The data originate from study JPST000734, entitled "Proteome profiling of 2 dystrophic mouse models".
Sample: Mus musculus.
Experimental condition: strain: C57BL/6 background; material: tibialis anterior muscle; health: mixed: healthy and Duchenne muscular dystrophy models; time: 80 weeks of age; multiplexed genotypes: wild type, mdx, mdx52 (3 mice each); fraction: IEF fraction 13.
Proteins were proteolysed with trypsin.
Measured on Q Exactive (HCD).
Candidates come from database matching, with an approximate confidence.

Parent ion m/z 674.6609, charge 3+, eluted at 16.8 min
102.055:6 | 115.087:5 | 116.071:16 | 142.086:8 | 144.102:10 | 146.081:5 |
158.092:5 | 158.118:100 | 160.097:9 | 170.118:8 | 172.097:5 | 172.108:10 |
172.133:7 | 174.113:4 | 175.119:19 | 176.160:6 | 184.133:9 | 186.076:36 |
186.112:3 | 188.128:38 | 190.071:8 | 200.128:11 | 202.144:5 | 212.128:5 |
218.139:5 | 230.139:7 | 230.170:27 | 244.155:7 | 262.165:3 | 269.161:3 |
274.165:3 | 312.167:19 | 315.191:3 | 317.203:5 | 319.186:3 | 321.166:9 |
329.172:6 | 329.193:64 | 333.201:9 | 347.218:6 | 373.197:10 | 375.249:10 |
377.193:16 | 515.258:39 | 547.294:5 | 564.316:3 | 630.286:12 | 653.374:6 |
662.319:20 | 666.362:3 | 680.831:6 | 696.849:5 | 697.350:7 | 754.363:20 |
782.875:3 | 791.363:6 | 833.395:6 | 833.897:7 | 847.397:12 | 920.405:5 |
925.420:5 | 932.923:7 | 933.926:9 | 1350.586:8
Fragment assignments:
  175.119 y1
  329.193 y3
  515.258 y5
  630.286 y6
  680.831 y10^2+
  317.203 b1
  547.294 b3
  662.319 b4
  791.363 b5
  920.405 b6
  696.849 b8^2+
  754.363 b9^2+
  782.875 b10^2+
  847.397 b11^2+
  158.092 y1-17
  312.167 y3-17
  102.055 imm E
  230.170 cleaved tag
  697.350 b8^2+ isotope
Rank 1: [+229.1629]-STEDEEK[+229.1629]DDGEPGR
Posterior probability: 0.99
Modifications: a TMT 6/10/11-plex tag on the N-terminus and a TMT 6/10/11-plex tag on K7
Chemical formula: C76[13C]8H134N20[15N]2O35
Theoretical neutral mass: 2020.9591 Da
Backbone bonds with an ion: 10 of 13
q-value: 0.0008
Protein's organism: Mus musculus
Precursor neutral mass: 2020.961 Da
Stretches of unproven order: T2-E3, K7-D8, P12-G13